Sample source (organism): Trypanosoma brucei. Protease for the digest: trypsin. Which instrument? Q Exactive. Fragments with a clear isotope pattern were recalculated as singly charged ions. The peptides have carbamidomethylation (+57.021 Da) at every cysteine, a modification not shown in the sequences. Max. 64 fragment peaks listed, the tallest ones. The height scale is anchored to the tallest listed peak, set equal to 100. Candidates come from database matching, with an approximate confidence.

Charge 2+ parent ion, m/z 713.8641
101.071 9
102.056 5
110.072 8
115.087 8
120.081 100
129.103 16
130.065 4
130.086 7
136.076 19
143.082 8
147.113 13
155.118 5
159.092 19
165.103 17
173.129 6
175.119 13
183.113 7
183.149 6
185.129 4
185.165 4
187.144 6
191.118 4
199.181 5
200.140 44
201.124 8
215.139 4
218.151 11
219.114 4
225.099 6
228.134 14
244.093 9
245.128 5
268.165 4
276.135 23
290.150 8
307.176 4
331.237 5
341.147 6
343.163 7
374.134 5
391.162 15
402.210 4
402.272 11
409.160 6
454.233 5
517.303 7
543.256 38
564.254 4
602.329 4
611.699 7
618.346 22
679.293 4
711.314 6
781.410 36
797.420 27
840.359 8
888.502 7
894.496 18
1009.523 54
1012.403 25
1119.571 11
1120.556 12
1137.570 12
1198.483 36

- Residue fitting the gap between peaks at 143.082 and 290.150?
  That is a gap of 147.068, so it matches phenylalanine (F) (residue mass 147.068).

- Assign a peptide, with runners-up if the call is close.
  AAFQDIYTDALAK
Estimated confidence: near certain, 99%
Not ruled out: n/a

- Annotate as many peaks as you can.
  m/z 101.071: imm(Q)
m/z 115.087: a2
m/z 120.081: imm(F)
m/z 129.103: y1-H2O
m/z 130.086: y1-NH3
m/z 136.076: imm(Y)
m/z 143.082: b2
m/z 147.113: y1
m/z 185.129: int(AL)
m/z 191.118: int(AF-CO)
m/z 200.140: y2-H2O
m/z 201.124: y2-NH3
m/z 218.151: y2
m/z 219.114: int(AF)
m/z 244.093: int(QD)
m/z 276.135: int(FQ)
m/z 290.150: b3
m/z 331.237: y3
m/z 391.162: int(FQD)
m/z 402.272: y4
m/z 517.303: y5
m/z 618.346: y6
m/z 781.410: y7
m/z 894.496: y8
m/z 1009.523: y9
m/z 1119.571: y10-H2O
m/z 1120.556: y10-NH3

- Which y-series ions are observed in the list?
  y1, y2, y3, y4, y5, y6, y7, y8 and y9.

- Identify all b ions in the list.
  b2 and b3.